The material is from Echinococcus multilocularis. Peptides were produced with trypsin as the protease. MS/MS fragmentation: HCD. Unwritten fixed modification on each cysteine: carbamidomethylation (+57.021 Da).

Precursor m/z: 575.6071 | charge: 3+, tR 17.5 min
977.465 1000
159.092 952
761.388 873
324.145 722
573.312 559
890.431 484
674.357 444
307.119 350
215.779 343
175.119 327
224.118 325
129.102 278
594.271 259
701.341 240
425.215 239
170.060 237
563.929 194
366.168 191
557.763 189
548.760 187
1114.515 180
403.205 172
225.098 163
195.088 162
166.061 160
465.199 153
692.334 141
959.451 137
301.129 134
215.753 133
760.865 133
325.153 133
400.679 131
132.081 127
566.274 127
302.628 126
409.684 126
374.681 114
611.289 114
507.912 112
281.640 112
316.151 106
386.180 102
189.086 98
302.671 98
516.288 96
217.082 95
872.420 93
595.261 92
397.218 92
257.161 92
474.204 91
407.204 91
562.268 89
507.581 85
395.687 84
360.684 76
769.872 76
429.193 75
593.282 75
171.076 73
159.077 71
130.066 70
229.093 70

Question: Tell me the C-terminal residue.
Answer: Arginine (R)

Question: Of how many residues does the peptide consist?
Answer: Peptide length = 15 residues.

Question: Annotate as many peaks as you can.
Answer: 175.119 [y1 +R] | 403.205 [y3 +NN] | 516.288 [y4 +I] | 573.312 [y5 +G] | 674.357 [y6 +T] | 761.388 [y7 +S] | 890.431 [y8 +E] | 977.465 [y9 +S] | 1114.515 [y10 +H] | 557.763 [y10^2] | 701.341 [y13^2 +SSL] | 769.872 [y14^2 +H] | 324.145 [b2 +WH] | 611.289 [b5 +SSL] | 374.681 [b6^2 +H] | 386.180 [y3-NH3] | 872.420 [y8-H2O] | 959.451 [y9-H2O] | 548.760 [y10-H2O^2] | 692.334 [y13-H2O^2] | 760.865 [y14-H2O^2] | 593.282 [b5-H2O] | 159.077 [TG internal] | 171.076 [ST-H2O internal] | 189.086 [ST internal] | 217.082 [SE internal] | 225.098 [HS internal] | 229.093 [NN internal] | 425.215 [HSSL internal] | 159.092 [Imm-W]

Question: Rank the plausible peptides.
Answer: WHSSLHSESTGINNR [almost certain]

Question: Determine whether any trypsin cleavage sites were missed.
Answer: No, none.

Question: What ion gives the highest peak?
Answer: The peak at m/z 977.465 is the ion y9, which here means the last 9 residues (SESTGINNR), charge 1+.

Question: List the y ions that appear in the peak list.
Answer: y1, y3, y4, y5, y6, y7, y8, y9, y10, y13 and y14.

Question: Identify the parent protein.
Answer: SEC23 interacting protein (EmuJ_000751600, A0A068Y9P4), residues 417 to 431.